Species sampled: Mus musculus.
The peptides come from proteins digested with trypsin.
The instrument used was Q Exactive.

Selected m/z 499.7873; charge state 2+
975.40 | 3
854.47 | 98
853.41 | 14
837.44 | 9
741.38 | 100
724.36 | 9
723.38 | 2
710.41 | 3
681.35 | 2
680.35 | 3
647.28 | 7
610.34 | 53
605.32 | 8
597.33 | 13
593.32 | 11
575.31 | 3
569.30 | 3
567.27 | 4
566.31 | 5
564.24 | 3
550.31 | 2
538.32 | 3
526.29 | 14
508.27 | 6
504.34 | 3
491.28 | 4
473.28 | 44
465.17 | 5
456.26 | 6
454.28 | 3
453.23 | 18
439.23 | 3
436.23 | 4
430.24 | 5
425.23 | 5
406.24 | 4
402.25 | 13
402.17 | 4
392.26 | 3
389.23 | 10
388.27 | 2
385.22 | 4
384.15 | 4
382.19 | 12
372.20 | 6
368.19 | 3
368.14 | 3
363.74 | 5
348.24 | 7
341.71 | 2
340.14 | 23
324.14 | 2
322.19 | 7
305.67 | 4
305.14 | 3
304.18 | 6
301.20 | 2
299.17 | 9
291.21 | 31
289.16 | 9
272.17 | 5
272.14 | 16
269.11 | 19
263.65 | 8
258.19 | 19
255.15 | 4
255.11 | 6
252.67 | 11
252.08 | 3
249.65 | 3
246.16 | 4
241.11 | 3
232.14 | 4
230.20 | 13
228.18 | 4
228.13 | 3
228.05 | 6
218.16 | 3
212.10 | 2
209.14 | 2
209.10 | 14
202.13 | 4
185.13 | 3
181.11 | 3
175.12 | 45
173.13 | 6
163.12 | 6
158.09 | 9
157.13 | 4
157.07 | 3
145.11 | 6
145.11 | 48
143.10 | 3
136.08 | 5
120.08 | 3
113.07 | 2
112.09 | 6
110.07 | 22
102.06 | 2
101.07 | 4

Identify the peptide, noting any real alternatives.
(+144.10)-IMHAINR, 99%

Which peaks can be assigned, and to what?
110.07 -> immonium H, 112.09 -> immonium R-NH3, 145.11 -> cleaved tag, 157.13 -> int(AI-CO), 158.09 -> y1-NH3, 175.12 -> y1, 181.11 -> int(HA-CO), 185.13 -> int(AI), 209.10 -> int(HA), 228.13 -> int(IN), 230.20 -> a1, 241.11 -> int(MH-CO), 258.19 -> b1, 269.11 -> int(MH), 272.14 -> y2-NH3, 289.16 -> y2, 299.17 -> b4(2+), 305.67 -> y5(2+), 322.19 -> int(HAI), 340.14 -> int(MHA), 385.22 -> y3-NH3, 389.23 -> b2, 402.25 -> y3, 436.23 -> int(HAIN), 453.23 -> int(MHAI), 456.26 -> y4-NH3, 473.28 -> y4, 491.28 -> p-NH3(2+), 526.29 -> b3, 593.32 -> y5-NH3, 597.33 -> b4, 610.34 -> y5, 710.41 -> b5, 724.36 -> y6-NH3, 741.38 -> y6